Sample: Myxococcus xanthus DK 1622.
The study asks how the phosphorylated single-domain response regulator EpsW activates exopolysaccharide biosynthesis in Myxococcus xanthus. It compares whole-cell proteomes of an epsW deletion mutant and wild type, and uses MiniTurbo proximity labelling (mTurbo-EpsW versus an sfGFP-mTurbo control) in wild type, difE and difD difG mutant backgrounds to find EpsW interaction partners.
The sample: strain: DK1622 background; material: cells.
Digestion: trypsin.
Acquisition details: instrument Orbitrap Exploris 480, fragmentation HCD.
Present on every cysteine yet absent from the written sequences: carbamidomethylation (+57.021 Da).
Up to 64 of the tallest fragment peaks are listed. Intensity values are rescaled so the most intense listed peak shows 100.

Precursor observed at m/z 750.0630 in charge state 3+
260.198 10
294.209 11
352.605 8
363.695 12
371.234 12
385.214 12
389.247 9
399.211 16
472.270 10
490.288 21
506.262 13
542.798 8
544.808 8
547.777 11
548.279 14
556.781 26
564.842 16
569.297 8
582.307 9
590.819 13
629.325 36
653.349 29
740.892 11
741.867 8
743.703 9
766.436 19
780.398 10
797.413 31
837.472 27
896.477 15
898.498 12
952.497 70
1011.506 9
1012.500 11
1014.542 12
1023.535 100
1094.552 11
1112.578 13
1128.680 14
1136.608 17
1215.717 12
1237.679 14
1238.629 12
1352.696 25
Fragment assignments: [(260.198, "y2 +IK"), (389.247, "y3 +E"), (490.288, "y4 +T"), (653.349, "y5 +Y"), (766.436, "y6 +L"), (837.472, "y7 +A"), (952.497, "y8 +D"), (1023.535, "y9 +A"), (1136.608, "y10 +L"), (1237.679, "y11 +T"), (1352.696, "y12 +D"), (629.325, "b6"), (363.695, "b7++ +P"), (797.413, "b8 +A"), (399.211, "b8++"), (896.477, "b9 +V"), (1011.506, "b10 +D"), (506.262, "b10++"), (1112.578, "b11 +T"), (556.781, "b11++"), (741.867, "b15++"), (371.234, "y3-H2O"), (472.270, "y4-H2O"), (780.398, "b8-NH3"), (1094.552, "b11-H2O"), (547.777, "b11-H2O++"), (548.279, "b11-NH3++")]
Peptide call: LDKGTNPAVDTLADALYTEIK (tentative, 50%); or LDKGTNPAVDTLADALYTELK (tentative, 50%)
Mass alone cannot separate the I and L versions.
Neutral mass: 2247.167 Da